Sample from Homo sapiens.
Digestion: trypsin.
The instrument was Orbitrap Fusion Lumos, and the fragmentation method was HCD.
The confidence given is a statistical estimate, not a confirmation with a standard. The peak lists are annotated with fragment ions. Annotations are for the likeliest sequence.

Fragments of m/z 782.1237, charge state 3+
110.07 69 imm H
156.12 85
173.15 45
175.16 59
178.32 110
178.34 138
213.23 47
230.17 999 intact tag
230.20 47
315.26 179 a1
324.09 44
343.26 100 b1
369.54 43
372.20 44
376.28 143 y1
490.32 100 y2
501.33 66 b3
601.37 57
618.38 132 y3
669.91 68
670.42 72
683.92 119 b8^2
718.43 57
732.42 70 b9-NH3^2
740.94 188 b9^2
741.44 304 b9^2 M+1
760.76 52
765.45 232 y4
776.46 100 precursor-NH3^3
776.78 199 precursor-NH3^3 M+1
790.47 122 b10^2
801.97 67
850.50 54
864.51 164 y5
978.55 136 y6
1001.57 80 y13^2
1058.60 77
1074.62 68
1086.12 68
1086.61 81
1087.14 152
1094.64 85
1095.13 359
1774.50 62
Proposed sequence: [TMT6plex]-IGTLEK[TMT6plex]EHNVFQNK[TMT6plex]
Estimated confidence: confident
Share of listed intensity explained: 63%
Bonds covered: 8 of 13
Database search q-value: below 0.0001
Protein match: Kinectin (KTN1, Q86UP2)
Position in protein: 380-393
Organism: Homo sapiens